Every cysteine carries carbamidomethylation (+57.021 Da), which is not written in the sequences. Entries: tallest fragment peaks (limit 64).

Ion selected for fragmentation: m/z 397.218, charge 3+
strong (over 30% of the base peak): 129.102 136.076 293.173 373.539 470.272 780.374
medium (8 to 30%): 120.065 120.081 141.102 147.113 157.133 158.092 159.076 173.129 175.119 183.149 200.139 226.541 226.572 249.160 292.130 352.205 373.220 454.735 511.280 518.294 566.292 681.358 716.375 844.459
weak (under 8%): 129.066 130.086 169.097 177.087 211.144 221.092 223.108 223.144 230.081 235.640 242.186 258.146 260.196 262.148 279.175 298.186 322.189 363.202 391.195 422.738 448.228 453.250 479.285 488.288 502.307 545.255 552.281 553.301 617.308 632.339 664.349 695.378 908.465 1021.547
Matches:
1. APLKYM[Oxidation]PPTR 99%
Calculated mass: 1188.6325 Da
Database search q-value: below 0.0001
Fragment matches: imm(Y) at 136.076, a2 at 141.102, y1-NH3 at 158.092, b2 at 169.097, y1 at 175.119, y4++ at 235.640, y3 at 373.220, y9+++ at 373.539, y7-CH4SO++ at 422.738, y4-NH3 at 453.250, y7++ at 454.735, y4 at 470.272, y8++ at 511.280, y5 at 617.308, y6-CH4SO at 716.375, y6 at 780.374, y7 at 908.465, y8 at 1021.547

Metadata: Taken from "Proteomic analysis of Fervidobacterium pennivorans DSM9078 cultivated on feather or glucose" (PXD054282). This one is from Fervidobacterium pennivorans DSM 9078. Conditions of this sample: strain: DSM 9078; genome: CP003260. Cleaved with trypsin. Instrument for these spectra: Orbitrap Exploris 480.